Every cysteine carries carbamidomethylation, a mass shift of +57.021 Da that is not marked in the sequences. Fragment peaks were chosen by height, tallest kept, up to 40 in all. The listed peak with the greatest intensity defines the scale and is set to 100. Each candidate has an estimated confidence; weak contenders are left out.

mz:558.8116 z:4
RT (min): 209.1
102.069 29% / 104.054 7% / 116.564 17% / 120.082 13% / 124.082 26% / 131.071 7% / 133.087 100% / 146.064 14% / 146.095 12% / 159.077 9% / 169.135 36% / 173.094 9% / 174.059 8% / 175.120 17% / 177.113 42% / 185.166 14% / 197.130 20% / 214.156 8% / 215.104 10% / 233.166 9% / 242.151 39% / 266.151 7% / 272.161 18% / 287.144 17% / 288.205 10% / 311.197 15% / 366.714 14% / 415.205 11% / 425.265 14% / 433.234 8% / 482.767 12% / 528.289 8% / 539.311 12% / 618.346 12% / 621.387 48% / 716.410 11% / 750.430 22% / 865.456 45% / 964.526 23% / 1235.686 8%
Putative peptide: (+42.01)-MIQLTATPVSALVDEPVHIR
Estimated confidence: 99%
Chemical formula: C99H166N26O30S | Calculated monoisotopic mass: 2231.1984 Da | Matched intensity: 64% | Taxon: Homo sapiens | Neutral mass: 2231.217 Da | Residues whose order the peaks leave open: T5-T7, P8-V9, S10-A11, P16-V17
What each peak is:
* 175.120 = y1 +R
* 288.205 = y2 +I
* 425.265 = y3 +H
* 621.387 = y5 +PV
* 311.197 = y5²⁺
* 750.430 = y6 +E
* 865.456 = y7 +D
* 433.234 = y7²⁺
* 964.526 = y8 +V
* 482.767 = y8²⁺
* 539.311 = y9²⁺ +L
* 1235.686 = y11 +SA
* 618.346 = y11²⁺
* 716.410 = y13²⁺ +PV
* 174.059 = b1 +(+42.01)-M
* 287.144 = b2 +I
* 415.205 = b3 +Q
* 528.289 = b4 +L
* 366.714 = y6-H2O²⁺
* 146.064 = a1
* 159.077 = SA internal
* 169.135 = PV-CO internal
* 173.094 = TA internal
* 197.130 = PV internal
* 214.156 = IQ-CO internal
* 215.104 = VD internal
* 242.151 = IQ internal
* 272.161 = SAL internal
* 104.054 = M immonium

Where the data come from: Material from Homo sapiens was analysed. Recorded for this sample: method: Q Exactive, LC-MS/MS. Digestion protease: trypsin. Fragmentation by HCD.